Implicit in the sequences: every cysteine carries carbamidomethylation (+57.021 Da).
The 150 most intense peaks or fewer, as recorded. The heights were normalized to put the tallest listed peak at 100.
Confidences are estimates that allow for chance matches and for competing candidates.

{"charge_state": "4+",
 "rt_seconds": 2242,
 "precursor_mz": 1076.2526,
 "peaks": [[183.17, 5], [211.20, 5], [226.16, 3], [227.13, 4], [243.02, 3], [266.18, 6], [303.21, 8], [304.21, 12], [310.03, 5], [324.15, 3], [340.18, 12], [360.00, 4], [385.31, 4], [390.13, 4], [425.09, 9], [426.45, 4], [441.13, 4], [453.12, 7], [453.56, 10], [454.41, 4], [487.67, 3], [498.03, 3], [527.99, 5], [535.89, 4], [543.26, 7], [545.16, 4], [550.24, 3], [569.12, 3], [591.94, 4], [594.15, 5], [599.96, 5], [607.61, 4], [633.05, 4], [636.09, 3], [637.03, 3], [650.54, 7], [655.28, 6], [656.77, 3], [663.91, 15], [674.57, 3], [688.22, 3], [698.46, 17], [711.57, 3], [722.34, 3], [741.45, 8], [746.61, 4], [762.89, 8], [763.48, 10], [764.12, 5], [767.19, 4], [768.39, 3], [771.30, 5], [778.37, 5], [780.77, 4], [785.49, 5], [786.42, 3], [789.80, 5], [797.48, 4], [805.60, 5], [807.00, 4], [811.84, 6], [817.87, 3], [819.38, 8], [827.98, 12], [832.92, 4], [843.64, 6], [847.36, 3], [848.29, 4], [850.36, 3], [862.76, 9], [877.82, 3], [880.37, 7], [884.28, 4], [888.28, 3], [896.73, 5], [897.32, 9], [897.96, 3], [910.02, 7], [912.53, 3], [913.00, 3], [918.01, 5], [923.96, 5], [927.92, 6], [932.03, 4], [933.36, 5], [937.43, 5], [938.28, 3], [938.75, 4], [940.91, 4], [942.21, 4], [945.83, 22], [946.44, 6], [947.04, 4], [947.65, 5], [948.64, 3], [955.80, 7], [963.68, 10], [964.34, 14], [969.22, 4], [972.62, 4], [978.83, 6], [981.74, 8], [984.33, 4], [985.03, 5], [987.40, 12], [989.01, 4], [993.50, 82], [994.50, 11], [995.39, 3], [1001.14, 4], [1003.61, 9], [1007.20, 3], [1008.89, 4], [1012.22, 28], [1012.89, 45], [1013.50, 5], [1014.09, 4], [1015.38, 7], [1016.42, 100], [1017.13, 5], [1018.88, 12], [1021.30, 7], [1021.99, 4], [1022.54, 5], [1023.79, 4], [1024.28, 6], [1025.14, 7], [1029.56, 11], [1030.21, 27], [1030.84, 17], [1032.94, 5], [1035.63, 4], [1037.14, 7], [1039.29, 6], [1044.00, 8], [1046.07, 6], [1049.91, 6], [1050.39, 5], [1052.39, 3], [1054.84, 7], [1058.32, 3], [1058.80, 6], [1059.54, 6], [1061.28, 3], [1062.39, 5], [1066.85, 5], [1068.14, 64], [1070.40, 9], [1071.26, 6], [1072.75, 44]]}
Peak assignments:
| m/z | ion |
|---|---|
| 304.21 | y2 |
| 340.18 | b3 |
| 663.91 | b11 2+ |
| 698.46 | y12 2+ |
| 762.89 | y13 2+ |
| 785.49 | y7 |
| 1030.84 | y18 2+ |
| 1070.40 | y9 |
| 1071.26 | y9 iso1 |
Putative IDs:
  [Acetyl]-AEPLLTEHQHQPQTSNCTGAAVVHEEHTSERPPSAEER, 90%
Chemical formula: C178H277N57O66S
Theoretical neutral mass: 4300.9792 Da
Precursor error: +0.5 ppm
Share of listed intensity explained: 8%
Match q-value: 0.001
Source protein: Protein HEXIM1 (Hexim1, Q8R409)
Residues: 2-39
Taxon: Mus musculus

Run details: Sampled organism(s): Mus musculus. Sample conditions: material: oncogene-expressing (E1A, HRas G12V) mouse embryonic fibroblasts; genotype: Rnf144b knockdown (shRNA); medium: DMEM with 10% FBS. Cleavage enzyme: trypsin. Instrument used: Orbitrap Eclipse. Fragmentation used: HCD. Expect fragment mass errors of up to 0.5 m/z.